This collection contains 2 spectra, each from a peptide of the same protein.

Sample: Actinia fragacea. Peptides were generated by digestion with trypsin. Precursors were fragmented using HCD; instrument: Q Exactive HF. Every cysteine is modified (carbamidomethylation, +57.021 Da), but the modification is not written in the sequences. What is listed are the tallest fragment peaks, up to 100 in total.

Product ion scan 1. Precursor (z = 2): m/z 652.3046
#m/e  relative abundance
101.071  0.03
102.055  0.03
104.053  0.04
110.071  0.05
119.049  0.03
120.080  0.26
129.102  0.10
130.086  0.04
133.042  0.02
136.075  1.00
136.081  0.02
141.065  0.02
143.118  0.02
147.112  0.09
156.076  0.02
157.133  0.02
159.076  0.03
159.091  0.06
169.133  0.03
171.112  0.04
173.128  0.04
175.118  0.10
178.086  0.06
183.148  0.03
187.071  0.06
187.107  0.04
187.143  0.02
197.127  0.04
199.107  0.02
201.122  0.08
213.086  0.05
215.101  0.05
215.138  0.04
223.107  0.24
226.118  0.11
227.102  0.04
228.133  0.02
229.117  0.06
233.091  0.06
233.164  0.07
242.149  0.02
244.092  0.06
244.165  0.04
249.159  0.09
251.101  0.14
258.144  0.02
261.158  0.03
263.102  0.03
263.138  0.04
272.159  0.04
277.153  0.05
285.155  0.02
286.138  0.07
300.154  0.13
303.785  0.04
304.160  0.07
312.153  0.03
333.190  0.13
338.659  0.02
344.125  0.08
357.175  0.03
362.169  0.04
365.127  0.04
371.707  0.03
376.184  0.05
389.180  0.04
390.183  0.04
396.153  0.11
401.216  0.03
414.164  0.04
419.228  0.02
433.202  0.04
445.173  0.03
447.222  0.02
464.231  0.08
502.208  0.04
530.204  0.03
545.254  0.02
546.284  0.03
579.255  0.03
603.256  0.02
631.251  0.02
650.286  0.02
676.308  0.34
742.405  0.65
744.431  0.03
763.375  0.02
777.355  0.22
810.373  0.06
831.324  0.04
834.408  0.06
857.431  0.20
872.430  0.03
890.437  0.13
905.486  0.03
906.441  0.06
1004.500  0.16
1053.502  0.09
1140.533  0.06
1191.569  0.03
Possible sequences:
1. YSYLTPDMWK [99%]
Marked peaks: y1+ +K (147.112); y2+ +W (333.190); y3+ +M (464.231); y4+ +D (579.255); y5+ +P (676.308); y5++ (338.659); y6+ +T (777.355); y6++ (389.180); y7+ +L (890.437); y8+ +Y (1053.502); y9+ +S (1140.533); b2+ +YS (251.101); b3+ +Y (414.164); y1-H2O+ (129.102); y1-NH3+ (130.086); y7-H2O+ (872.430); b2-H2O+ (233.091); b3-H2O+ (396.153); a2+ (223.107); int TP-CO (171.112); int LT-CO (187.143); int LT-H2O (197.127); int TP (199.107); int PD (213.086); int LT (215.138); int YL-CO (249.159); int YL (277.153); int PDM (344.125); int TPDM (445.173); int PDMW (530.204); M immonium (104.053); Y immonium (136.075); W immonium (159.091)

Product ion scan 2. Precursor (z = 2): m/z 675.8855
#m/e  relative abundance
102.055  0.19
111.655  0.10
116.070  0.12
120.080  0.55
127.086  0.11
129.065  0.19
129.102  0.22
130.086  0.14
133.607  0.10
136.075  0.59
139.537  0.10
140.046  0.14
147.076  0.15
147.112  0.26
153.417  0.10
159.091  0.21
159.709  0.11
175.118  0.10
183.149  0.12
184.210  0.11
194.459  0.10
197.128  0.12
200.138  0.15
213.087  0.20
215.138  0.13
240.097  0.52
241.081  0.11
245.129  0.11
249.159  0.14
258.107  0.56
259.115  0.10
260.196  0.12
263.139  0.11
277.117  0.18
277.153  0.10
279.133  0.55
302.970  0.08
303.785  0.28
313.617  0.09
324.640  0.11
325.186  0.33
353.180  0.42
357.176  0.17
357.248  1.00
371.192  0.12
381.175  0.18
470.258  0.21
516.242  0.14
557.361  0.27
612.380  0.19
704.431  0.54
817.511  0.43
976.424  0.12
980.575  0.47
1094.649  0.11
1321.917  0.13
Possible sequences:
1. EQIYLFSLPIK [99%]
Marked peaks: y1+ +K (147.112); y2+ +I (260.196); y3+ +P (357.248); y5+ +SL (557.361); y6+ +F (704.431); y7+ +L (817.511); y8+ +Y (980.575); b2+ +EQ (258.107); b3+ +I (371.192); y1-H2O+ (129.102); y1-NH3+ (130.086); b2-H2O+ (240.097); b2-NH3+ (241.081); b3-H2O+ (353.180); b4-H2O+ (516.242); a1+ (102.055); int IY-CO (249.159); int IY (277.153); F immonium (120.080); Y immonium (136.075)

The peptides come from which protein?
Small ribosomal subunit protein uS5 (LOC116291172, A0A6P8HCJ6, Actinia tenebrosa).

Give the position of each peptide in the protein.
EQIYLFSLPIK (63-73), YSYLTPDMWK (232-241).

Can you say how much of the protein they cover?
21 of 276 amino acid residues (8%).